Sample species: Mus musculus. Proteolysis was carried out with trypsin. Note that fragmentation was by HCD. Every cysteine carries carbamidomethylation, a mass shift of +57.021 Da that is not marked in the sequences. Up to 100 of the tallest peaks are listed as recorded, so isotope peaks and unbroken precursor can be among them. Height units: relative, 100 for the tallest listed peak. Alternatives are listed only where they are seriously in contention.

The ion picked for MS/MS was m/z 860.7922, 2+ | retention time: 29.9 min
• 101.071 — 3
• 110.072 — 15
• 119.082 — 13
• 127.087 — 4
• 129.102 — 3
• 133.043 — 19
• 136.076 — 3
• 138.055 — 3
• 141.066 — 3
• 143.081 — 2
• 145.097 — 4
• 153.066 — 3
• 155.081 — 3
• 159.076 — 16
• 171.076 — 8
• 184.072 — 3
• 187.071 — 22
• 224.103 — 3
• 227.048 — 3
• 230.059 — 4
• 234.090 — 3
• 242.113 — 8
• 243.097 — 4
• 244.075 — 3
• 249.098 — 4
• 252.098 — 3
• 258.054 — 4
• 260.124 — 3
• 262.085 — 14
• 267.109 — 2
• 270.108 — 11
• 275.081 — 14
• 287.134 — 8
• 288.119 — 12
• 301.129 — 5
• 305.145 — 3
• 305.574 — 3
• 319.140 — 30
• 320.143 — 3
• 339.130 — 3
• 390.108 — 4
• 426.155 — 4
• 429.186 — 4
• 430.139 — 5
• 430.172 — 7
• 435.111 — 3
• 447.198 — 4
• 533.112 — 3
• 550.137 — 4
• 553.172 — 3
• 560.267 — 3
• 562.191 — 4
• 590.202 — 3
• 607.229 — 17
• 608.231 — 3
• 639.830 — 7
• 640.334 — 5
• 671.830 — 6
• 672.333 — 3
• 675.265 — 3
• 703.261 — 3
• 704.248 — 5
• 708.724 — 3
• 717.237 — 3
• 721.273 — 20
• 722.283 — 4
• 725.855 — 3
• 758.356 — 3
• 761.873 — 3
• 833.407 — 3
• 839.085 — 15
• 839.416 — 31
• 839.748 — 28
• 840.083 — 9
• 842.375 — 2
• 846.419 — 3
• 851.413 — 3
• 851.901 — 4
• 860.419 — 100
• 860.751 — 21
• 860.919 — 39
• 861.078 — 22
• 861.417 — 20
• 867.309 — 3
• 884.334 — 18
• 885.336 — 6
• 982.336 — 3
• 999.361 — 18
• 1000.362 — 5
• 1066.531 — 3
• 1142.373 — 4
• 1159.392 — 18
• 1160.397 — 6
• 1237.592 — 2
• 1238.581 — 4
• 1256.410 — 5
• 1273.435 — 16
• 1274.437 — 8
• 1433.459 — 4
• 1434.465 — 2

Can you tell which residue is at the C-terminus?
Y, tyrosine.

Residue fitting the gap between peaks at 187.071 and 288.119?
The observed gap, 101.048, agrees with the residue mass of threonine (T), 101.048.

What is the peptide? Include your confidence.
DATCNCDYNCQHY
Confidence: very strong, 99%

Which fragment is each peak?
101.071 (immonium Q); 110.072 (immonium H); 133.043 (immonium C(cam)); 136.076 (immonium Y); 159.076 (a2); 187.071 (b2); 234.090 (int. TC-CO); 244.075 (int. TC-H2O); 260.124 (a3); 262.085 (int. TC); 270.108 (b3-H2O); 275.081 (int. CN); 288.119 (b3); 301.129 (y2-H2O); 319.140 (y2); 320.143 (y2 13C); 390.108 (int. NCD); 426.155 (int. CQH); 429.186 (y3-H2O); 430.139 (b4-H2O); 430.172 (y3-NH3); 435.111 (int. CNC); 447.198 (y3); 550.137 (int. CNCD); 553.172 (int. NCDY); 562.191 (b5); 590.202 (y4-NH3); 607.229 (y4); 608.231 (y4 13C); 704.248 (y5-NH3); 708.724 (y10-NH3++); 717.237 (y10++); 721.273 (y5); 722.283 (y5 13C); 867.309 (y6-NH3); 884.334 (y6); 885.336 (y6 13C); 982.336 (y7-NH3); 999.361 (y7); 1000.362 (y7 13C); 1142.373 (y8-NH3); 1159.392 (y8); 1160.397 (y8 13C); 1256.410 (y9-NH3); 1273.435 (y9); 1274.437 (y9 13C); 1433.459 (y10); 1434.465 (y10 13C)